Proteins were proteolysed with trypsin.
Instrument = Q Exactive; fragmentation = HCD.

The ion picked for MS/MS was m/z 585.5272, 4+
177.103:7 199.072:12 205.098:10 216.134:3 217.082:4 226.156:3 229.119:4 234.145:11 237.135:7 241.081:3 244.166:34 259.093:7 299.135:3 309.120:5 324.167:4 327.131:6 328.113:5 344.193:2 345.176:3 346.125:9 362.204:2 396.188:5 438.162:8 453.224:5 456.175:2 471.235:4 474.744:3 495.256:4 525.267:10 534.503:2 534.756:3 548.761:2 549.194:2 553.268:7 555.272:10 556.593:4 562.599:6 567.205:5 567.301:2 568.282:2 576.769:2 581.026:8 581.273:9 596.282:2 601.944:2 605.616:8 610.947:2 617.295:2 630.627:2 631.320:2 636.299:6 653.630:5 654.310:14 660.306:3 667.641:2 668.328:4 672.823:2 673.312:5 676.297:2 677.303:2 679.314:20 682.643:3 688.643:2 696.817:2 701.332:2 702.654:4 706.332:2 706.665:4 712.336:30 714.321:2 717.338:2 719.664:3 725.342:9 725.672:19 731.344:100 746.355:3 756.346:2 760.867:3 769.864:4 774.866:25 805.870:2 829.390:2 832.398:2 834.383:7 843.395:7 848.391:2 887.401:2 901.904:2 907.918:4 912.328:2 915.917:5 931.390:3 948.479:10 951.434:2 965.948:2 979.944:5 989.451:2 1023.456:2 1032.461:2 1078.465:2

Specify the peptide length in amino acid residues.
It has 20 residues.

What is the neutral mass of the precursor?
2338.080 Da, where the mass equals 4 times (m/z − 1.00728).

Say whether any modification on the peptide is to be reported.
The answer is no.

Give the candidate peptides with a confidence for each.
FGVEQDRMDRSAVGHEYQSK
How sure: high

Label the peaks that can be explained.
731.344 (y19+++); 712.336 (y18+++); 774.866 (b14++); 679.314 (y17+++); 654.310 (y5); 234.145 (y2); 525.267 (y4); 205.098 (b2); 555.272 (y14+++); 581.273 (precursor-NH3++++); 605.616 (b16+++); 581.026 (precursor-H2O++++); 177.103 (a2); 843.395 (b15++); 834.383 (b15-H2O++); 553.268 (y10++); 562.599 (b15+++); 636.299 (y16+++); 396.188 (y6++); 702.654 (b18+++); 907.918 (b16++); 229.119 (int VE); 216.134 (y2-H2O); 534.756 (y18++++ M+1); 345.176 (y3-NH3); 746.355 (b13++); 631.320 (y11++); 696.817 (b12++); 832.398 (b7); 848.391 (y7); 1078.465 (b9); 362.204 (y3); 989.451 (b17++); 344.193 (y3-H2O); 534.503 (y18++++); 676.297 (b6); 548.761 (y19++++)